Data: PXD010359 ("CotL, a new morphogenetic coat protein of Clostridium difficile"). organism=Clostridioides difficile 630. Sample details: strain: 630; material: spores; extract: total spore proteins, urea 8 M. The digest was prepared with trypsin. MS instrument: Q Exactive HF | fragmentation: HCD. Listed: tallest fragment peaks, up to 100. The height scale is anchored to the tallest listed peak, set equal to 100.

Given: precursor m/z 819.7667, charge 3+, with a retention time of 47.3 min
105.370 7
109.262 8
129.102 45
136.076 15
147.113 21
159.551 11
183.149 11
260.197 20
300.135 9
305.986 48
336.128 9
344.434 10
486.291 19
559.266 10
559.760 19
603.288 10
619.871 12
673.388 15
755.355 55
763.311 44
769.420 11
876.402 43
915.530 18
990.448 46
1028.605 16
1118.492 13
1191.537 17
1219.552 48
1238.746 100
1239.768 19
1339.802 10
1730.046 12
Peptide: RSNSGTC(+57.02)INQTPIINKGDQIIK (very high, 99%)
Monoisotopic mass: 2456.2806 Da
Mass error: -0.9 ppm
Intensity explained: 64%
Backbone bonds with an ion: 11 of 21
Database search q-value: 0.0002
From protein: DNA-directed RNA polymerase subunit beta (rpoB, Q18CF1)
Stretches of unproven order: R1-T6, P12-I13, N15-K16, G17-I20
Ions assigned: 129.102: y(1)-H2O, 147.113: y(1), 260.197: y(2), 559.760: b(10)++, 603.288: b(6), 619.871: y(11)++, 673.388: y(6), 763.311: b(7), 876.402: b(8), 915.530: y(8), 990.448: b(9), 1028.605: y(9), 1118.492: b(10), 1219.552: b(11), 1238.746: y(11), 1339.802: y(12)